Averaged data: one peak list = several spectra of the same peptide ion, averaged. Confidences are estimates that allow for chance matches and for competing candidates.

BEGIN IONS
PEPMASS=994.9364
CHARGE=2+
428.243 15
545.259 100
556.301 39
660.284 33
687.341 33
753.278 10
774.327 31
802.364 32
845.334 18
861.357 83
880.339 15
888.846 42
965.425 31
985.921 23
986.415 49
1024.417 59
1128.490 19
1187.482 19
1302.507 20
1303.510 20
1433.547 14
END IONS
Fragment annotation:
m/z 428.243: b4
m/z 545.259: y5
m/z 556.301: b5
m/z 660.284: y6
m/z 687.341: b6
m/z 774.327: y7
m/z 802.364: b7
m/z 845.334: y14^2+
m/z 861.357: y8
m/z 880.339: y15-17^2+
m/z 888.846: y15^2+
m/z 965.425: b8
m/z 985.921: precursor-18^2+
m/z 986.415: precursor-17^2+
m/z 1024.417: y9
m/z 1128.490: b9
m/z 1187.482: y10
m/z 1302.507: y11
m/z 1303.510: y11 isotope
m/z 1433.547: y12
Putative peptide: VLSQQMDYYSNDPSADR, 99%
Formula: C83H125N23O32S
Monoisotopic mass: 1987.8582 Da
Matched intensity: 99%

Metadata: Sample organism: Zea mays. Peptide fragmentation: CID.